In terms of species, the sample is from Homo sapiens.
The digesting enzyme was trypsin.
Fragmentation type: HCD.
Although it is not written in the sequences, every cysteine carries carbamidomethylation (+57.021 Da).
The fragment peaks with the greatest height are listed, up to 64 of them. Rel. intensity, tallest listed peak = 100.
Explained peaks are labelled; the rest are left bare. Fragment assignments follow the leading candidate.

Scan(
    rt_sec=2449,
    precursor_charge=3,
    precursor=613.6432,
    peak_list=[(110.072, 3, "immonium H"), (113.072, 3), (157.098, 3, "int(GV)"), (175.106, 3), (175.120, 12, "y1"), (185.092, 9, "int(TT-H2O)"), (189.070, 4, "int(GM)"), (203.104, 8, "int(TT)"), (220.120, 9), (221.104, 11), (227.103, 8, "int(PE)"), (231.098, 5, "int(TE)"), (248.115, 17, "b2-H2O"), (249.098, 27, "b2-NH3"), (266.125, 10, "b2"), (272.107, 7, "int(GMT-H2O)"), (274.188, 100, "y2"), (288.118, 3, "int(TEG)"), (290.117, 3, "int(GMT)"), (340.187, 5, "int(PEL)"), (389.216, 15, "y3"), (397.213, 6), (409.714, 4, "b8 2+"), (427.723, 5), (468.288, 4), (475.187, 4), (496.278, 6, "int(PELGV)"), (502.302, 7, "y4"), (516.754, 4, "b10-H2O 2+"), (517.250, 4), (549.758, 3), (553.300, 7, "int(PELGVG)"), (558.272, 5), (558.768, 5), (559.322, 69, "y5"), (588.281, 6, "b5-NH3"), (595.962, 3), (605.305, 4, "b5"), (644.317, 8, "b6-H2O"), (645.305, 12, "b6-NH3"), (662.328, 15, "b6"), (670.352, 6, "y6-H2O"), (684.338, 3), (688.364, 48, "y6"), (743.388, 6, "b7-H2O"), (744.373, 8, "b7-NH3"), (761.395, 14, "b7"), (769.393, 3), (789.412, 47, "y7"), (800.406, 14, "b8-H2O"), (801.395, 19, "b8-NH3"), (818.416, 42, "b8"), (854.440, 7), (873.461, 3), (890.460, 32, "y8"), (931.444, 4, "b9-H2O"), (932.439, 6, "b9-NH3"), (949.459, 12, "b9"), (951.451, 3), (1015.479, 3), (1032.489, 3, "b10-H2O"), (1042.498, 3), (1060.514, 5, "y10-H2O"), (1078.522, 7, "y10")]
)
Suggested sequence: QHPELGVGMTTEGIDVR [almost certain, 99%]
PTMs: none
Error: +4.6 ppm
Explained intensity: 88%
Bonds covered: 13 of 16
Protein match: Intraflagellar transport protein 70B (IFT70B, Q8N4P2)
Residues: 221-237
Taxon: Homo sapiens
Order taken from the database: Q1-H2, P3-L5